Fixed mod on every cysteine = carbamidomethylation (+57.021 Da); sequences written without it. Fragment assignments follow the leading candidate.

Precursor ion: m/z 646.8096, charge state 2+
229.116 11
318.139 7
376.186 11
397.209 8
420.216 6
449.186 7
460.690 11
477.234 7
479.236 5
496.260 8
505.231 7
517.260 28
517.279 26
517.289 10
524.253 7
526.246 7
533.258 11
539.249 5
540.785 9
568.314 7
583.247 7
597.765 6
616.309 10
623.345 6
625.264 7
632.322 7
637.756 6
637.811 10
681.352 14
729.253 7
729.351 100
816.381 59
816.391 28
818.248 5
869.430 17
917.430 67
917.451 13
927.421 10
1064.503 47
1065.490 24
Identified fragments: 517.279 [y5+], 729.351 [y7+ +PD], 816.391 [y8+ +S], 917.430 [y9+ +T], 1064.503 [y10+ +F], 229.116 [b2+ +VE], 376.186 [b3+ +F], 477.234 [b4+ +T], 524.253 [y10-NH3++], 637.811 [prec-H2O++]
ID: VEFTSPDPAAMK, probability 90%
Elemental formula: C57H89N13O19S; Calculated mass: 1291.6118 Da; Source protein: 4-hydroxyphenylpyruvate dioxygenase (B7Z12_12650, A0A258D2K7); Position in protein: 18-29; Termini: one end was not made by the enzyme; Residues the ladder does not order: V1-E2, P6-D7, P8-K12

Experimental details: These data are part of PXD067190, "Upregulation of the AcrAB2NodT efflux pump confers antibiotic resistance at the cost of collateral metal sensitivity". The sample under study is from Caulobacter vibrioides. The sample: material: whole cells (total protein fraction). Protease for the digest: trypsin. The mass spectrometer used for acquisition was timsTOF Pro.